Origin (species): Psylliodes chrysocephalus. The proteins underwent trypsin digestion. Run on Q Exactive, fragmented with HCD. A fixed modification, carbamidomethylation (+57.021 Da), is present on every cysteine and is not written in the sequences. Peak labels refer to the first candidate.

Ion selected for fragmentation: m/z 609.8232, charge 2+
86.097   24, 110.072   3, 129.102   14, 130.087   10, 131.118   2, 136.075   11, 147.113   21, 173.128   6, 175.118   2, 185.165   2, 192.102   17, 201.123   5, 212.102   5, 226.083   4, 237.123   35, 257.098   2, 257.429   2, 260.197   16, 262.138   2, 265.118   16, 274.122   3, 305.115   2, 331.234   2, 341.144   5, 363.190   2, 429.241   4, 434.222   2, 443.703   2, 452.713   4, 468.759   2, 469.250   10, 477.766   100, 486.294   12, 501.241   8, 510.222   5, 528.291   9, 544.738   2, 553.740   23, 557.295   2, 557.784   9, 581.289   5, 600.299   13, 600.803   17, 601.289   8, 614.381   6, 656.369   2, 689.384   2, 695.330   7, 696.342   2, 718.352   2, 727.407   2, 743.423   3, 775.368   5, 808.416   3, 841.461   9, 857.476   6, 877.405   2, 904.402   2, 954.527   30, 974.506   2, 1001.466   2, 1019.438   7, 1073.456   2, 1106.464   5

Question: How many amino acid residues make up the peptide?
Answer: 10 amino acid residues.

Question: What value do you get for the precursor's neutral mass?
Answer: 1217.632 Da, from (m/z − 1.00728) × 2.

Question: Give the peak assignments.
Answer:
- 147.113: y1
- 260.197: y2
- 486.294: y4
- 614.381: y5
- 743.423: y6
- 857.476: y7
- 429.241: y7^2+
- 954.527: y8
- 477.766: y8^2+
- 528.291: y9^2+
- 265.118: b2
- 129.102: y1-18
- 130.087: y1-17
- 468.759: y8-18^2+
- 469.250: y8-17^2+
- 237.123: a2
- 212.102: PN internal
- 341.144: PNE internal
- 86.097: immonium L/I
- 136.075: immonium Y

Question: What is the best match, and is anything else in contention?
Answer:
- YTPNEKPEIK (0.99)